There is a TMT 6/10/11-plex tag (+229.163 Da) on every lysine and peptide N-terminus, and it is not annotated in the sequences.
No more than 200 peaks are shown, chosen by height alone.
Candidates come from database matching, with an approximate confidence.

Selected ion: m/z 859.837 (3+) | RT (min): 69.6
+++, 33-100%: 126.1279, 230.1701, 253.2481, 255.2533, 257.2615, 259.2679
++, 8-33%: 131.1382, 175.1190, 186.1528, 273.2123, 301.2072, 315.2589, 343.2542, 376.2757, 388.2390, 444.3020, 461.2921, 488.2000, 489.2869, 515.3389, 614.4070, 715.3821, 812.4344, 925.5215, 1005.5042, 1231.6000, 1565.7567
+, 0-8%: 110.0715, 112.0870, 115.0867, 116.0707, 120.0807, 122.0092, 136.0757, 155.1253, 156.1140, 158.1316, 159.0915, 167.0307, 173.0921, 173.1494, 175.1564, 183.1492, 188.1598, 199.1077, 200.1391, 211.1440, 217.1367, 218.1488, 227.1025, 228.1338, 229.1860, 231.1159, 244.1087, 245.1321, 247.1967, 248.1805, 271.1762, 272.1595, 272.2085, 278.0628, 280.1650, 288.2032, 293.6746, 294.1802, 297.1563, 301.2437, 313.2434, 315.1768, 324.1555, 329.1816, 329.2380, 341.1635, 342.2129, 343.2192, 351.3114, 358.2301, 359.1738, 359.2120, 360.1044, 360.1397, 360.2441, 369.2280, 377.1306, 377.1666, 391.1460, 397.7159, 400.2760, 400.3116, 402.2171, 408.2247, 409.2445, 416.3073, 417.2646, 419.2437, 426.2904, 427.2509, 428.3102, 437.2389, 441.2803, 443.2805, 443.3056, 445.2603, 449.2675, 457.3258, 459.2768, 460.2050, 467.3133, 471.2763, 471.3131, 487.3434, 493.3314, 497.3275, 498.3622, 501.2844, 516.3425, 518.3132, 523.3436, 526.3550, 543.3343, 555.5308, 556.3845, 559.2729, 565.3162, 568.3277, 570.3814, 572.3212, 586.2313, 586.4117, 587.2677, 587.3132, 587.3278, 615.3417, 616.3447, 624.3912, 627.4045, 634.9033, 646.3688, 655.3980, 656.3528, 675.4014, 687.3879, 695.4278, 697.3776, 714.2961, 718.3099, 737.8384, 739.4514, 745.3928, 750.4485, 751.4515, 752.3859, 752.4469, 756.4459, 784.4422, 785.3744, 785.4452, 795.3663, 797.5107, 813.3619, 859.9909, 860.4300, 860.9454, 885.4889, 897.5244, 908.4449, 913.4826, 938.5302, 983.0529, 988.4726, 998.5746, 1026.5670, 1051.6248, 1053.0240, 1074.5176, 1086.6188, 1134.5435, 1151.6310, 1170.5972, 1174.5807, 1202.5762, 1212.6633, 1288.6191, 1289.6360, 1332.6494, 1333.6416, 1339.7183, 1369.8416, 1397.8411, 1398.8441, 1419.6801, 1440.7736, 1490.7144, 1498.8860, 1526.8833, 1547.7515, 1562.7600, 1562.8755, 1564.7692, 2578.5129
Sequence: ITAVPAKEEEIWGATFK, 99%
Chemical formula: C112[13C]12H196N23[15N]3O32
Monoisotopic mass: 2576.4823 Da
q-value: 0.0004
Observed mass: 2576.489 Da
Stretches of unproven order: P5-K7
What each peak is: y(1) (376.28), y(2) (523.34), y(3) (624.39), y(4) (695.43), y(5) (752.45), y(6) (938.53), b(1) (343.25), b(2) (444.30), b(3) (515.34), b(4) (614.41), b(7)²⁺ (570.38), b(8)²⁺ (634.90), b(9) (1397.84), b(10) (1526.88), b(2)-H2O (426.29), b(3)-H2O (497.33), a(1) (315.26), a(2) (416.31), a(3) (487.34), a(4) (586.41), a(9) (1369.84), a(10) (1498.89), imm(F) (120.08), imm(W) (159.09), whole tag (230.17), tag reporter (126.13), tag reporter (131.14), b(3) iso1 (516.34), b(9) iso1 (1398.84)

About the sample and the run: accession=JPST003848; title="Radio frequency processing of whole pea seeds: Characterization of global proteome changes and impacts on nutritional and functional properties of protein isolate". Species: Lathyrus oleraceus subsp. oleraceus. Digestion enzyme: trypsin. These spectra were measured on Q Exactive.